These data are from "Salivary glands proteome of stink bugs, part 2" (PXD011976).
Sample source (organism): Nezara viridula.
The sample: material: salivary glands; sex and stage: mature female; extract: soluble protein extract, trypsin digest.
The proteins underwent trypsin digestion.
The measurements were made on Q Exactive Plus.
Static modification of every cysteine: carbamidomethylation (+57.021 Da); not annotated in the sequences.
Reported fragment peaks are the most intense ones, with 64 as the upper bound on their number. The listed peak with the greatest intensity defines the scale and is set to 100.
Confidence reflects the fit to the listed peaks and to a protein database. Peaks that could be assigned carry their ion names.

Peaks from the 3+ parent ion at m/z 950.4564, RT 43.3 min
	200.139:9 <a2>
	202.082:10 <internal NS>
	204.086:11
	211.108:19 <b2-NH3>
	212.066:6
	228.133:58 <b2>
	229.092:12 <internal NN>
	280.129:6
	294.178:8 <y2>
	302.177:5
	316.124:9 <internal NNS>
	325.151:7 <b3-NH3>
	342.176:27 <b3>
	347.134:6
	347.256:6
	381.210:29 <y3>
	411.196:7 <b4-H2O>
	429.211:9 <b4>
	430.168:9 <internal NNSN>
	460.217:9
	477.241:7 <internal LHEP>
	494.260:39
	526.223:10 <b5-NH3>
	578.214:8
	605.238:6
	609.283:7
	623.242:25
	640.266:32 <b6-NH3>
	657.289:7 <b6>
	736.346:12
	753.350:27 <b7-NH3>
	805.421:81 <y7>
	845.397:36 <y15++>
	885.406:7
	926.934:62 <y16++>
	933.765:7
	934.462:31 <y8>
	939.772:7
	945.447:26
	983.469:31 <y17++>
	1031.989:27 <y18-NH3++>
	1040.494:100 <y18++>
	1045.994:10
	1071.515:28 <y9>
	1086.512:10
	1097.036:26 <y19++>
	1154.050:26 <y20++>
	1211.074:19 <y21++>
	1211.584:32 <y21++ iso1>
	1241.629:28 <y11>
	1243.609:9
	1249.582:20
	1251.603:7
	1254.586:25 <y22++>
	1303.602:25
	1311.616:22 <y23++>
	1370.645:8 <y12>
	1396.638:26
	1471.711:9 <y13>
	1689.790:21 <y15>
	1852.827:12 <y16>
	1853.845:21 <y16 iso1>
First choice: LNNSNNINIYSMTEGLHEPNNVSFK - 0.99
Mods: none; Chemical formula: C122H189N35O42S; Intensity explained: 76%; Bond coverage: 17 of 24; Protein match: Galactokinase (NEZAVI_LOCUS8969, A0A9P0HC32); Species: Nezara viridula; Order not fixed by the main ion series: L1-N2, S11-M12, G15-L16, P19-V22, F24-K25